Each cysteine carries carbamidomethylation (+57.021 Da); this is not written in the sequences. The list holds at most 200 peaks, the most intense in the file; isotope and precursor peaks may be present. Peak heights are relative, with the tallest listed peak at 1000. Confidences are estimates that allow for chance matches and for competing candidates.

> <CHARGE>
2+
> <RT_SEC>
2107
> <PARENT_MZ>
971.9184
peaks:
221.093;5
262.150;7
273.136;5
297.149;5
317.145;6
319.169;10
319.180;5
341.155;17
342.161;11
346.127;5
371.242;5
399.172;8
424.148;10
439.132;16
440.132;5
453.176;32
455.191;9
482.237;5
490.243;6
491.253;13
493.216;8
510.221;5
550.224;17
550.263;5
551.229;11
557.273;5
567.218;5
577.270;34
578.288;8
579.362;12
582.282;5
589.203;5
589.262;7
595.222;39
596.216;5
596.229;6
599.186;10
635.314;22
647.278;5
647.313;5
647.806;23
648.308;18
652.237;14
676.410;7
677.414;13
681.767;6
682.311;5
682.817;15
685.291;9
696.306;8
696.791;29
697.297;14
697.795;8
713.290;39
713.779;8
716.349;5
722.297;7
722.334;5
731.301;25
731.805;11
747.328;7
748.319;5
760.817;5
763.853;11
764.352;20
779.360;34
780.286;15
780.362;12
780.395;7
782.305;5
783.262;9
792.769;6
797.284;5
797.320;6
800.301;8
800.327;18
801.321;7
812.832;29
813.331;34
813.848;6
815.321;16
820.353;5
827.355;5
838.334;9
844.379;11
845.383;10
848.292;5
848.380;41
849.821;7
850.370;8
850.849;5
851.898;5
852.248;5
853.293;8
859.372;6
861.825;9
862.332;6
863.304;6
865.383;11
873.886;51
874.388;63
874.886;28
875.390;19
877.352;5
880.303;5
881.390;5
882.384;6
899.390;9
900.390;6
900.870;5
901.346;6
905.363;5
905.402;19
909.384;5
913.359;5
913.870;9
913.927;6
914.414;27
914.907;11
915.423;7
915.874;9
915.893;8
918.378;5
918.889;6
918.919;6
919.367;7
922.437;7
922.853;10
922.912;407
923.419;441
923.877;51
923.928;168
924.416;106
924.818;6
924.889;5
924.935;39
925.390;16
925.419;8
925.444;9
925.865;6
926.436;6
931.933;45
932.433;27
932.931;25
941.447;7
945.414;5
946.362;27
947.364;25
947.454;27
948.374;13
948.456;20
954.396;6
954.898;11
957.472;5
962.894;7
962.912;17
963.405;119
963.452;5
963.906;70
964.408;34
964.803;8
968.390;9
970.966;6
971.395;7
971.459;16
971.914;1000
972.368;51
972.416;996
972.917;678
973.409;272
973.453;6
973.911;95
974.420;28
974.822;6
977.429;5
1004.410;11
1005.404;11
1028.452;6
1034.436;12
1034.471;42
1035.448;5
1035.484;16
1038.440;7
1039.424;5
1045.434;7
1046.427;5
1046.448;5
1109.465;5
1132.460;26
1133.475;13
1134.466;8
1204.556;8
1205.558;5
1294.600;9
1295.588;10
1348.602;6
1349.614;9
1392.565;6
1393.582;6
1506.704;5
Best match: RDS[Phospho]GVGSGLEAQESWER
Posterior probability: 0.90
Elemental formula: C76H120N25O33P
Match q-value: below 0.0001
Source protein: Sterol regulatory element-binding protein cleavage-activating protein (SCAP, Q12770)
Residues the ladder does not order: R1-S3, G4-V5, G8-L9, Q12-E13, E16-R17
Matched peaks: 971.914 precursor^2+, 972.416 precursor^2+ 13C, 972.917 precursor^2+ 13C2, 923.419 precursor-H3PO4^2+ 13C, 922.912 precursor-H3PO4^2+, 923.928 precursor-H3PO4^2+ 13C2, 963.405 precursor-NH3^2+, 963.906 precursor-NH3^2+ 13C, 595.222 b5, 964.408 precursor-NH3^2+ 13C2, 577.270 y4, 905.402 y7, 962.912 precursor-H2O^2+, 341.155 b3-H3PO4, 439.132 b3, 652.237 b6, 1034.436 y8, 1349.614 y12 13C, 455.191 b9^2+, 1204.556 y10, 1038.440 b10, 596.229 b5 13C, 1348.602 y12, 490.243 y3, 1035.448 y8 13C, 909.384 b9, 1109.465 b11, 820.353 b15^2+, 827.355 y15-H2O^2+, 1205.558 y10 13C, 440.132 b3 13C

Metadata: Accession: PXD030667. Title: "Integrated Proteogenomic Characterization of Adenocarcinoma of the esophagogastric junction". Origin (species): Homo sapiens. Digest: trypsin. The data come from autoflex.